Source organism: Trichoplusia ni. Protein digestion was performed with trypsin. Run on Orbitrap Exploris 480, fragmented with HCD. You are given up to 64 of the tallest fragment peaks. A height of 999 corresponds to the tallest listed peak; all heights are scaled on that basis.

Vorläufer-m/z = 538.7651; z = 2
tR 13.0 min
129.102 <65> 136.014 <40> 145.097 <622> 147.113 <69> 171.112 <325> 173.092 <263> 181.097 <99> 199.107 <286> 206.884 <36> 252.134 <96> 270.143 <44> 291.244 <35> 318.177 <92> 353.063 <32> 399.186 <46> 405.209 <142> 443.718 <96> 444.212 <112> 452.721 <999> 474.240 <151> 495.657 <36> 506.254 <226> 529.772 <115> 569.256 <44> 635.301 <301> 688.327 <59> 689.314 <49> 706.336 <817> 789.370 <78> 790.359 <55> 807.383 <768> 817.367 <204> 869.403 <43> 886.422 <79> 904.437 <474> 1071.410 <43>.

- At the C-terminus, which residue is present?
  K = lysine.

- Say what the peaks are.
  147.113: y1 +K; 318.177: y3 +NG; 405.209: y4 +S; 506.254: y5 +T; 635.301: y6 +E; 706.336: y7 +A; 807.383: y8 +T; 904.437: y9 +P; 452.721: y9^2+; 173.092: b2 +TA; 270.143: b3 +P; 129.102: y1-H2O; 688.327: y7-H2O; 689.314: y7-NH3; 789.370: y8-H2O; 790.359: y8-NH3; 886.422: y9-H2O; 443.718: y9-H2O^2+; 444.212: y9-NH3^2+; 252.134: b3-H2O; 145.097: a2; 171.112: int(PT-CO); 181.097: int(PT-H2O); 199.107: int(PT); 399.186: int(PTAE)

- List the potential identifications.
  TAPTAETSNGK
Assignment confidence: confident

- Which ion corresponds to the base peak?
  The identity of the m/z 452.721 peak is y9^2+: the last 9 residues (PTAETSNGK), charge 2+.

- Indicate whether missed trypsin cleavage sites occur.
  No, none.

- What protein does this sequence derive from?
  Biorientation of chromosomes in cell division protein 1-like 1 isoform X1 (LOC113494958, A0A7E5VM79), residues 126 to 136.

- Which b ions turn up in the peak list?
  b2 and b3.